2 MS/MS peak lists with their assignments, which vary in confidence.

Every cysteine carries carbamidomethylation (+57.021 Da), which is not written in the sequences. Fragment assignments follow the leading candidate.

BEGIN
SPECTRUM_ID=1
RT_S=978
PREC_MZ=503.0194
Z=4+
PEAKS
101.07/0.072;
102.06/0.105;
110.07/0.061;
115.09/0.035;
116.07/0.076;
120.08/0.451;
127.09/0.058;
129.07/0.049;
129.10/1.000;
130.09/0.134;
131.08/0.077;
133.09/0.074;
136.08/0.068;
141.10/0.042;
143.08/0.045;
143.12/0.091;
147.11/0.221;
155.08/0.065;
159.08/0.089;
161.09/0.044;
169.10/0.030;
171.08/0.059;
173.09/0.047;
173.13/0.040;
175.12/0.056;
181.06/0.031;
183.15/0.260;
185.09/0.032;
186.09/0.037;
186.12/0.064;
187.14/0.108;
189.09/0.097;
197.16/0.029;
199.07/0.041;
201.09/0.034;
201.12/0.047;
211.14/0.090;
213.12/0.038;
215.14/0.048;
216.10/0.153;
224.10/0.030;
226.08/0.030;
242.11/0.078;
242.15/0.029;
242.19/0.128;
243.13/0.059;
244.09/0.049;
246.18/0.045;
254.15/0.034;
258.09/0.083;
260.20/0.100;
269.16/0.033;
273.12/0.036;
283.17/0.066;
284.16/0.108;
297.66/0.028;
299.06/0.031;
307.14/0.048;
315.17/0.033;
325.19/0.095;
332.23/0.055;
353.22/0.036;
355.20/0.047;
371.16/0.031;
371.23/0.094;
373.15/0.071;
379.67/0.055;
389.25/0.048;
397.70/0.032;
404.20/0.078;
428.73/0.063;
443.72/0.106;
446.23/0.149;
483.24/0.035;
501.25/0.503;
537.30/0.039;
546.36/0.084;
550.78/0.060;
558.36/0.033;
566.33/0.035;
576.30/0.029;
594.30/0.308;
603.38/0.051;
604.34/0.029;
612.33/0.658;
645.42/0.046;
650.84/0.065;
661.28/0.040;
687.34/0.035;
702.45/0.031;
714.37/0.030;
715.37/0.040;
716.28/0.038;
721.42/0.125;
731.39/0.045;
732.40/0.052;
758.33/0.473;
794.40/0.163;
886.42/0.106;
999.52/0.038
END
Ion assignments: 147.11 (y1 +K), 307.14 (y2 +C), 404.20 (y3 +P), 501.25 (y4 +P), 661.28 (y5 +C), 758.33 (y6 +P), 379.67 (y6 2+), 886.42 (y7 +K), 443.72 (y7 2+), 999.52 (y8 +I), 550.78 (y9 2+ +T), 594.30 (y10 2+ +S), 650.84 (y11 2+ +I), 242.19 (b2 +KL), 371.23 (b3 +E), 612.33 (b6 +PSG), 355.20 (b7 2+ +P), 129.10 (y1-H2O), 130.09 (y1-NH3), 483.24 (y4-H2O), 371.16 (y6-NH3 2+), 353.22 (b3-H2O), 537.30 (b5-H2O), 269.16 (b5-H2O 2+), 297.66 (b6-H2O 2+), 224.10 (int. PSG-H2O), 242.11 (int. PSG), 102.06 (immonium E)
Candidate: KLEPSGPISTIKPCPPCK
Posterior probability: 0.75
Other candidates: other, 0.25

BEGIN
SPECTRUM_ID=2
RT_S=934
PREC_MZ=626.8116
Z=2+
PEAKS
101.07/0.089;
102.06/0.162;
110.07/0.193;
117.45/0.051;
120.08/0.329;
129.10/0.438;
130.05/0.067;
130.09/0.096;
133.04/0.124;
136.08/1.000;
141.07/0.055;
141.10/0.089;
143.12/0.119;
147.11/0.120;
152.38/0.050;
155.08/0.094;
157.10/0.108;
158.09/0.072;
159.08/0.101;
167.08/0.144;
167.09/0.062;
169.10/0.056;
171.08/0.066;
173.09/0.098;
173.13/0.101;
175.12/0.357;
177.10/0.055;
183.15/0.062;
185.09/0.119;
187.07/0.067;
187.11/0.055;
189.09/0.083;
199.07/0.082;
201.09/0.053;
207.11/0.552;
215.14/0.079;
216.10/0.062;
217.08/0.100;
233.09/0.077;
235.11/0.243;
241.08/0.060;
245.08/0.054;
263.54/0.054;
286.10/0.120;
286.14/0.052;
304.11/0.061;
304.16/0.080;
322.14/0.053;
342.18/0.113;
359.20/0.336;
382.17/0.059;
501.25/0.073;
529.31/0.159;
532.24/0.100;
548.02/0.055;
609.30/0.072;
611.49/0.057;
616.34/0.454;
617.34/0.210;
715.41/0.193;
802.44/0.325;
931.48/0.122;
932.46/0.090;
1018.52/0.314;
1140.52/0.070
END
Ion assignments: 175.12 (y1 +R), 359.20 (y3 +PS), 529.31 (y5 +GI), 616.34 (y6 +S), 715.41 (y7 +V), 802.44 (y8 +S), 931.48 (y9 +E), 1018.52 (y10 +S), 235.11 (b2 +YA), 322.14 (b3 +S), 158.09 (y1-NH3), 342.18 (y3-NH3), 501.25 (y10-NH3 2+), 207.11 (a2), 141.07 (int. AS-H2O), 157.10 (int. PS-CO), 159.08 (int. AS), 167.08 (int. PS-H2O), 169.10 (int. SV-H2O), 185.09 (int. PS), 187.11 (int. SV), 189.09 (int. SE-CO), 199.07 (int. SE-H2O), 217.08 (int. SE), 286.10 (int. SES-H2O), 304.11 (int. SES), 102.06 (immonium E), 136.08 (immonium Y)
Candidate: YASESVSGIPSR
Posterior probability: 0.75
Other candidates: other, 0.25

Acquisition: Cleaved with trypsin. Mass spectrometer Q Exactive HF, fragmentation HCD.